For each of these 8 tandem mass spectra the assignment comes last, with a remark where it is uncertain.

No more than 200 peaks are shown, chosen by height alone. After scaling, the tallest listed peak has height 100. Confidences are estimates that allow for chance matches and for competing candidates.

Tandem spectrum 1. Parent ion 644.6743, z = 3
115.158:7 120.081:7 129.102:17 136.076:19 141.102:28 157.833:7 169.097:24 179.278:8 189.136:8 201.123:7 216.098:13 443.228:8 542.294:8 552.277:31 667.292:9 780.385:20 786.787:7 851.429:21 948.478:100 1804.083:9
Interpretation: SQNIVTDLLPALDSFER(me)
Estimated confidence: 50%
Other possibilities: SQNIVTDLLPALDSFE(me)R, 35%
Protein: Protein GrpE (grpE, P15874)
Observed mass: 1931.001 Da
Fragment matches (top candidate): 189.14 is y1, 552.28 is y4, 780.39 is y6, 851.43 is y7, 948.48 is y8, 216.10 is b2, 443.23 is b4, 542.29 is b5, 141.10 is PA-CO internal, 169.10 is PA internal, 201.12 is VT internal, 120.08 is imm F

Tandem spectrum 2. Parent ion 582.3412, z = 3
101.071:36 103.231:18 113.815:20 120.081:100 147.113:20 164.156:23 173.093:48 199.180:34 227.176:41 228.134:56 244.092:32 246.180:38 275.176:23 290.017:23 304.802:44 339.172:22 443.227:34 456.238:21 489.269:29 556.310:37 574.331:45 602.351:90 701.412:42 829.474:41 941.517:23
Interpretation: EAFLLLVQQVINEVK selected as M+2
Estimated confidence: 99%
Other possibilities: n/a
Protein: Probable flagellar assembly protein FliH (fliH, P23449)
Observed mass: 1744.002 Da (M+2 peak)
Fragment matches: 147.11 is y1, 246.18 is y2, 489.27 is y4, 602.35 is y5, 701.41 is y6, 829.47 is y7, 574.33 is b5, 443.23 is b4-H2O, 556.31 is b5-H2O, 173.09 is a2, 199.18 is LL-CO internal, 227.18 is LL internal, 228.13 is VQ internal, 244.09 is NE internal, 101.07 is imm Q, 120.08 is imm F

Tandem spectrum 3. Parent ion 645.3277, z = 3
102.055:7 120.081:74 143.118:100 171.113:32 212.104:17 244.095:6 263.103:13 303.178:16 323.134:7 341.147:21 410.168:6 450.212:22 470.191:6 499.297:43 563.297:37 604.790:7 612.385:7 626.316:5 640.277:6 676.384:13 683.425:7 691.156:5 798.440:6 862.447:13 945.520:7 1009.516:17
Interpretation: GIEPNESVVFDAILM(ox)QR
Estimated confidence: 90%
Other possibilities: n/a
Mass error: -0.1 ppm
Protein: Large ribosomal subunit protein uL4 (rplD, P42921)
Observed mass: 1932.961 Da
Fragment matches: 303.18 is y2, 450.21 is y3, 563.30 is y4, 676.38 is y5, 862.45 is y7, 1009.52 is y8, 626.32 is y16^3+, 171.11 is b2, 499.30 is y4-CH4SO, 612.39 is y5-CH4SO, 683.43 is y6-CH4SO, 945.52 is y8-CH4SO, 143.12 is a2, 212.10 is PN internal, 244.10 is NE internal, 263.10 is FD internal, 323.13 is EPN-H2O internal, 341.15 is EPN internal, 470.19 is EPNE internal, 102.06 is imm E, 120.08 is imm F

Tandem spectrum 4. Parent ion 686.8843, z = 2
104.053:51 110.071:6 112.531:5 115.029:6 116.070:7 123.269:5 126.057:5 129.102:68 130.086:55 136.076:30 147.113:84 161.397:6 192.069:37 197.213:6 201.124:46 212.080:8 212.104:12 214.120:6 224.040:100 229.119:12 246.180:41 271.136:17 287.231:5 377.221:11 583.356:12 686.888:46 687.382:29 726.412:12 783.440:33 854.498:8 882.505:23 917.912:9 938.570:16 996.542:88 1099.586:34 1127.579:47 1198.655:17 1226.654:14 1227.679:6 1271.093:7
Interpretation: DRVLVE(me)GVNMVK
Estimated confidence: 80%
Other possibilities: DR(me)VLVEGVNMVK, 5%; none of these, 15%
Protein: Large ribosomal subunit protein uL24 (rplX, P0CI78)
Observed mass: 1371.754 Da
Fragment matches (top candidate): 147.11 is y1, 246.18 is y2, 377.22 is y3, 583.36 is b5, 726.41 is b6, 783.44 is b7, 882.51 is b8, 996.54 is b9, 1127.58 is b10, 1226.65 is b11, 129.10 is y1-H2O, 130.09 is y1-NH3, 1099.59 is a10, 1198.66 is a11, 686.89 is parent^2+, 214.12 is VN internal, 104.05 is imm M

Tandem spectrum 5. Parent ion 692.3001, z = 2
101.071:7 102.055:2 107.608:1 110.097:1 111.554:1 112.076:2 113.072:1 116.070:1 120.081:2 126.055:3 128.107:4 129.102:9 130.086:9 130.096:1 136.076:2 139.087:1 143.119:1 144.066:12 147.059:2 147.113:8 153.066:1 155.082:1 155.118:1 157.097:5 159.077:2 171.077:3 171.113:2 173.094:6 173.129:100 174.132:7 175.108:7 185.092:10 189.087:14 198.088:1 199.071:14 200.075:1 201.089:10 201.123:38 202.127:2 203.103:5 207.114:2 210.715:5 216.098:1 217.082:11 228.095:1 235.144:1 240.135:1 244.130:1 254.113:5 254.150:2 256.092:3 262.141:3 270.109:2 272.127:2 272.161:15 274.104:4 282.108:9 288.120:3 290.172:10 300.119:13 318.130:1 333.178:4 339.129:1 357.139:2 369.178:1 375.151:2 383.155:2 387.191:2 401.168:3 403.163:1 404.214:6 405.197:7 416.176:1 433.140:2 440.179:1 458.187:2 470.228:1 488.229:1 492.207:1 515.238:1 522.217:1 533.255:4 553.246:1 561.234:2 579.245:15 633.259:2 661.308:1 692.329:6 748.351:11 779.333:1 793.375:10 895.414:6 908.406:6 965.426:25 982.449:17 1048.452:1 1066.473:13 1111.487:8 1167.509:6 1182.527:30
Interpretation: DTTTGDTLC[+71.0371]DE[+14.0157]K
Estimated confidence: 40%
Other possibilities: none of these, 60%
Observed mass: 1382.586 Da
Fragment matches: 147.11 is y1, 290.17 is y2, 405.20 is y3, 579.25 is y4, 793.38 is y6, 908.41 is y7, 965.43 is y8, 1066.47 is y9, 1167.51 is y10, 217.08 is b2, 318.13 is b3, 129.10 is y1-H2O, 130.09 is y1-NH3, 272.16 is y2-H2O, 387.19 is y3-H2O, 561.23 is y4-H2O, 1048.45 is y9-H2O, 199.07 is b2-H2O, 300.12 is b3-H2O, 401.17 is b4-H2O, 458.19 is b5-H2O, 189.09 is a2, 256.09 is TGD-H2O internal, 274.10 is TGD internal, 375.15 is TTGD internal, 403.16 is LC[+71.0371]D internal, 433.14 is C[+71.0371]DE[+14.0157] internal, 200.08 is b2-H2O isotope

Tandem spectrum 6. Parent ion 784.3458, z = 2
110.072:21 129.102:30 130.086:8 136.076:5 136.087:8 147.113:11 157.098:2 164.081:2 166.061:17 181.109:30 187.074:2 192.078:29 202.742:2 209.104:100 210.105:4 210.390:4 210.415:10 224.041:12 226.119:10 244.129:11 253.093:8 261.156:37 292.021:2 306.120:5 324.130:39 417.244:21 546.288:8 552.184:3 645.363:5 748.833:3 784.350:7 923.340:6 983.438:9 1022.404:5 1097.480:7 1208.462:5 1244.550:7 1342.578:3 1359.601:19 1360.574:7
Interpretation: AHDFN[+0.9840]C[+71.0371]YVEGVNK
Estimated confidence: 70%
Other possibilities: none of these, 30%
Observed mass: 1566.677 Da
Fragment matches: 147.11 is y1, 261.16 is y2, 417.24 is y4, 546.29 is y5, 645.36 is y6, 1097.48 is y9, 1244.55 is y10, 1359.60 is y11, 748.83 is y12^2+, 209.10 is b2, 324.13 is b3, 923.34 is b7, 1022.40 is b8, 1208.46 is b10, 129.10 is y1-H2O, 130.09 is y1-NH3, 244.13 is y2-NH3, 1342.58 is y11-NH3, 306.12 is b3-H2O, 181.11 is a2, 784.35 is parent^2+, 157.10 is GV internal, 187.07 is EG internal, 253.09 is HD internal, 110.07 is imm H, 136.08 is imm Y, 210.11 is b2 isotope

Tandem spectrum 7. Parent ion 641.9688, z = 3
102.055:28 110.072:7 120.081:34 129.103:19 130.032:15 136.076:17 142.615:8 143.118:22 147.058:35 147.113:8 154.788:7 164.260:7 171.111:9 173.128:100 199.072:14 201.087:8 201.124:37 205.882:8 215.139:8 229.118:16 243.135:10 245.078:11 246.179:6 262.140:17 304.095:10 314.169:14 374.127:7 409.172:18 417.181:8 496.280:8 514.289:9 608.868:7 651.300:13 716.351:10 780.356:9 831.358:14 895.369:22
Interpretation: SLIEAVC[+71.0371]ELDEELM[+15.9949]DK
Estimated confidence: 90%
Other possibilities: n/a
Protein: Elongation factor G (fusA, P80868)
Observed mass: 1922.885 Da
Fragment matches: 147.11 is y1, 262.14 is y2, 409.17 is y3, 651.30 is y5, 780.36 is y6, 895.37 is y7, 201.12 is b2, 514.29 is b5, 129.10 is y1-H2O, 716.35 is y6-CH4SO, 496.28 is b5-H2O, 173.13 is a2, 143.12 is AV-CO internal, 171.11 is AV internal, 201.09 is EA internal, 215.14 is IE-CO internal, 229.12 is LD internal, 243.14 is IE internal, 245.08 is DE internal, 304.10 is C[+71.0371]E internal, 314.17 is IEA internal, 417.18 is C[+71.0371]EL internal, 102.06 is imm E

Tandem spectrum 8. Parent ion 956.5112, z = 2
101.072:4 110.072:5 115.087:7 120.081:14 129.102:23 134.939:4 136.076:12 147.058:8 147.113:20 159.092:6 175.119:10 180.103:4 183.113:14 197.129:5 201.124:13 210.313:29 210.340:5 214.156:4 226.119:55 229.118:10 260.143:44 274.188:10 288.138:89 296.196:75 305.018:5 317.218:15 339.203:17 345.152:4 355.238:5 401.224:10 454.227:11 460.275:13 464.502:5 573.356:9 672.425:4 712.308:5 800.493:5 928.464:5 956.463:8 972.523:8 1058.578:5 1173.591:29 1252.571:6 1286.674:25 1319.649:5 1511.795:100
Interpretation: LC[+71.0371]IPQIDEEQVLE[+14.0157]GLK
Estimated confidence: 40%
Other possibilities: none of these, 60%
Observed mass: 1911.008 Da
Fragment matches: 147.11 is y1, 317.22 is y3, 460.28 is y4, 573.36 is y5, 672.43 is y6, 800.49 is y7, 1058.58 is y9, 1173.59 is y10, 1286.67 is y11, 1511.80 is y13, 288.14 is b2, 401.22 is b3, 129.10 is y1-H2O, 260.14 is a2, 201.12 is ID-CO internal, 226.12 is PQ internal, 229.12 is ID internal, 339.20 is IPQ internal, 454.23 is PQID internal, 101.07 is imm Q

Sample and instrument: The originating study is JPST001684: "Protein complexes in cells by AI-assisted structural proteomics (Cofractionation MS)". Origin (species): Bacillus subtilis subsp. subtilis str. 168. Proteolytic enzyme: trypsin. Data were collected on Q Exactive.